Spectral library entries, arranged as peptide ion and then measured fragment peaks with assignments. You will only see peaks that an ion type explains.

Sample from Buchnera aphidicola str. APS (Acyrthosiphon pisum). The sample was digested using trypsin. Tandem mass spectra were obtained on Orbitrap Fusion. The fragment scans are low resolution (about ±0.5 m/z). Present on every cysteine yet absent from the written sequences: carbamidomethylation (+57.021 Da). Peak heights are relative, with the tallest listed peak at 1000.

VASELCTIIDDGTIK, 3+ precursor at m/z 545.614
m=874.49 h=223 <y(8) or b(8)>
m=762.42 h=430 <y(7) iso1>
m=761.46 h=1000 <y(7)>
m=660.31 h=141 <b(6)>
m=649.33 h=146 <y(6) iso1>
m=648.37 h=536 <y(6)>
m=533.29 h=326 <y(5)>
m=500.34 h=213 <b(5)>
m=418.30 h=282 <y(4)>
m=401.31 h=157 <y(4)-17>
m=400.26 h=126 <y(4)-18>
m=381.23 h=129 <y(7)^2 or b(7)^2>
m=260.18 h=164 <y(2)>
m=171.22 h=259 <b(2)>
m=153.12 h=131 <b(2)-18>
m=147.09 h=173 <y(1)>
m=143.14 h=319 <a(2)>
ID confidence: 99%

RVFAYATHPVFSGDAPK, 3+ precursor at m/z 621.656
m=946.57 h=472 <b(8)>
m=917.53 h=643 <y(9)>
m=809.47 h=634 <b(7)>
m=791.40 h=341 <b(7)-18>
m=781.52 h=379 <a(7)>
m=774.87 h=447 <b(14)^2>
m=709.38 h=349 <b(6) iso1>
m=708.44 h=633 <b(6)>
m=572.05 h=546 <b(10)^2>
m=473.88 h=509 <b(8)^2>
m=459.58 h=847 <y(9)^2 or b(12)^3>
m=315.25 h=429 <y(3)>
m=244.17 h=589 <y(2)>
m=147.18 h=486 <y(1)>
m=135.99 h=851 <imm. Y>
m=129.14 h=1000 <a(1) or y(1)-18>
m=120.13 h=621 <imm. F>
m=110.27 h=365 <imm. H>
ID confidence: 99%

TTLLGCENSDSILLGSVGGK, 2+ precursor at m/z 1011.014
m=1132.71 h=243 <y(12)>
m=930.75 h=389 <y(10)>
m=910.09 h=365 <y(18)^2>
m=796.82 h=383 <y(16)^2>
m=730.54 h=616 <y(8)>
m=617.35 h=504 <y(7)>
m=504.30 h=901 <y(6)>
m=447.33 h=262 <y(5)>
m=360.29 h=483 <y(4)>
m=316.16 h=294 <b(3)>
m=298.26 h=1000 <b(3)-18>
m=261.25 h=279 <y(3)>
m=203.09 h=297 <b(2)>
m=187.25 h=282 <y(2)-17>
m=185.10 h=994 <b(2)-18>
m=175.17 h=463 <a(2)>
m=147.09 h=392 <y(1)>
m=129.22 h=261 <y(1)-18>
ID confidence: 99%

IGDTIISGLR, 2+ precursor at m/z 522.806
m=932.55 h=267 <y(9) iso1>
m=931.60 h=754 <y(9)>
m=914.65 h=48 <y(9)-18 iso1>
m=913.59 h=90 <y(9)-18>
m=875.62 h=86 <y(8) iso1>
m=874.56 h=271 <y(8)>
m=760.54 h=51 <y(7) iso1>
m=759.50 h=289 <y(7)>
m=659.53 h=74 <y(6) iso1>
m=658.49 h=277 <y(6)>
m=546.37 h=119 <y(5) iso1>
m=545.37 h=1000 <y(5)>
m=500.32 h=50 <b(5)>
m=482.29 h=50 <b(5)-18>
m=433.34 h=35 <y(4) iso1>
m=432.29 h=309 <y(4)>
m=415.23 h=50 <y(4)-17>
m=387.27 h=123 <b(4)>
m=369.10 h=163 <b(4)-18>
m=359.29 h=44 <a(4)>
m=345.26 h=122 <y(3)>
m=328.25 h=35 <y(3)-17>
m=288.18 h=145 <y(2)>
m=286.19 h=135 <b(3)>
m=271.16 h=34 <y(2)-17>
m=175.12 h=220 <y(1)>
m=171.02 h=134 <b(2)>
m=158.07 h=39 <y(1)-17>
m=143.15 h=61 <a(2)>
ID confidence: 99%

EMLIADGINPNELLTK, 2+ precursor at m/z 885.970
m=1398.88 h=99 <y(13) iso1>
m=1397.90 h=128 <y(13)>
m=1285.74 h=406 <y(12) iso1>
m=1284.75 h=557 <y(12)>
m=1214.75 h=246 <y(11) iso1>
m=1213.75 h=354 <y(11)>
m=1099.76 h=232 <y(10) iso1>
m=1098.71 h=406 <y(10)>
m=1041.71 h=107 <y(9)>
m=929.62 h=298 <y(8) iso1>
m=928.61 h=550 <y(8)>
m=911.51 h=127 <y(8)-17>
m=815.58 h=288 <y(7) iso1>
m=814.57 h=579 <y(7)>
m=730.45 h=128 <b(7)>
m=540.40 h=91 <b(5)-18>
m=487.31 h=122 <b(4)>
m=474.37 h=162 <y(4)>
m=469.27 h=152 <b(4)-18>
m=459.29 h=89 <a(4)>
m=375.19 h=135 <b(3) iso1>
m=374.23 h=810 <b(3)>
m=361.27 h=101 <y(3)>
m=356.13 h=301 <b(3)-18>
m=261.10 h=1000 <b(2)>
m=248.17 h=163 <y(2)>
m=243.10 h=180 <b(2)-18>
m=233.18 h=502 <a(2)>
m=147.09 h=174 <y(1)>
m=129.14 h=146 <y(1)-18>
ID confidence: 99%

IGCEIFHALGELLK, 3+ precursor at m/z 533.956
m=1227.78 h=145 <b(11)>
m=1028.66 h=227 <y(9) iso1>
m=1027.65 h=348 <y(9)>
m=880.62 h=370 <y(8)>
m=743.73 h=1000 <y(13)^2>
m=715.53 h=277 <y(12)^2>
m=672.45 h=170 <y(6)>
m=559.48 h=247 <y(5)>
m=440.93 h=478 <y(8)^2>
m=373.36 h=176 <y(3)>
m=260.23 h=302 <y(2)>
m=171.12 h=353 <b(2)>
m=147.09 h=535 <y(1)>
m=143.12 h=246 <a(2)>
ID confidence: 99%